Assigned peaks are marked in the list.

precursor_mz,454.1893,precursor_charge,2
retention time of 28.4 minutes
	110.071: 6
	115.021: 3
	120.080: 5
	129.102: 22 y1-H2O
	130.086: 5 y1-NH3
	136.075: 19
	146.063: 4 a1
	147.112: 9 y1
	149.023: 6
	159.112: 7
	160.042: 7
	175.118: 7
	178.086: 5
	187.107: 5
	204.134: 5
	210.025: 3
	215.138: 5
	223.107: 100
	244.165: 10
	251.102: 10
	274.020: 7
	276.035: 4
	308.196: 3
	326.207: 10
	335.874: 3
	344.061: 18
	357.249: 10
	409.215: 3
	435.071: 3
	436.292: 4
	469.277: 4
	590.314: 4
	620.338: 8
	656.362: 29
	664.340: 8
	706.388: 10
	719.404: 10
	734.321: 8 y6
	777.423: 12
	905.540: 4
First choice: [Acetyl]-MEEEEAK
Posterior probability: 90%
Modifications: acetylation on the N-terminus
Molecular formula: C36H58N8O17S
Precursor mass error: -0.0 ppm
Explained intensity: 12%
Bonds covered: 2 of 6
Order taken from the database: E2-A6

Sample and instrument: Sample species: Homo sapiens. Sample conditions: material: cultured cells; health: non-small cell lung cancer; strain: VMRC-LCD; extract: tryptic peptides, SCX-StageTip fractionated. Proteins were cut into peptides with trypsin. Recorded on Orbitrap Fusion Lumos.